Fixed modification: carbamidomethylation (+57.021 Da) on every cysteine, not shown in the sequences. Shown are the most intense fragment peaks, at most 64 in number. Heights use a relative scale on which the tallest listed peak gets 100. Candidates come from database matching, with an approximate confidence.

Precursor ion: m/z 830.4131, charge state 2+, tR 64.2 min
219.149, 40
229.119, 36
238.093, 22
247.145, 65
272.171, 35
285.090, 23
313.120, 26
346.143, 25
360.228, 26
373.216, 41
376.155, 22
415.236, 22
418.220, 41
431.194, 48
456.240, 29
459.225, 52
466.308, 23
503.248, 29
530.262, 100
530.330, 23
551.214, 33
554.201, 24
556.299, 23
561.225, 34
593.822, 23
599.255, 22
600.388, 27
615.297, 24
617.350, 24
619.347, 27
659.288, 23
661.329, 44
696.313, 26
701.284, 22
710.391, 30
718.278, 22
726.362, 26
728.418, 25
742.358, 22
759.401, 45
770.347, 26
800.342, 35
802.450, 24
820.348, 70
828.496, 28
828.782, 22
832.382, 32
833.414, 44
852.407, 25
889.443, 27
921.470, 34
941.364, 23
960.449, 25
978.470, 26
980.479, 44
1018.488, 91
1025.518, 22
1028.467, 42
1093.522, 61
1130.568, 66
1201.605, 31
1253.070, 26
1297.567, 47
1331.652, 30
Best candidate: DIVMAIEENDEILR 90%
Elemental formula: C70H118N18O26S; Mass error: -4.1 ppm; Measured neutral mass: 1658.812 Da; Residues the ladder does not order: D1-I2, V3-M4, I6-E8, N9-D10, E11-R14
Peak labels:
530.330,y4
759.401,y6
1130.568,y9
1201.605,y10
229.119,b2
459.225,b4
530.262,b5
Probable second peptide in the scan: VFISDDFDGELFPR, 2+, precursor 828.90. Ions: b2 247.145, y2 272.171, b3 360.228, y7 833.414, y8 980.479, y11 1297.567

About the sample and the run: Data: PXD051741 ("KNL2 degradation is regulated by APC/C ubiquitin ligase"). The sample was prepared from Arabidopsis thaliana. Sample details: extract: IgG bead affinity purification, in-gel tryptic digest. Protein cleavage by trypsin. Which instrument? maXis.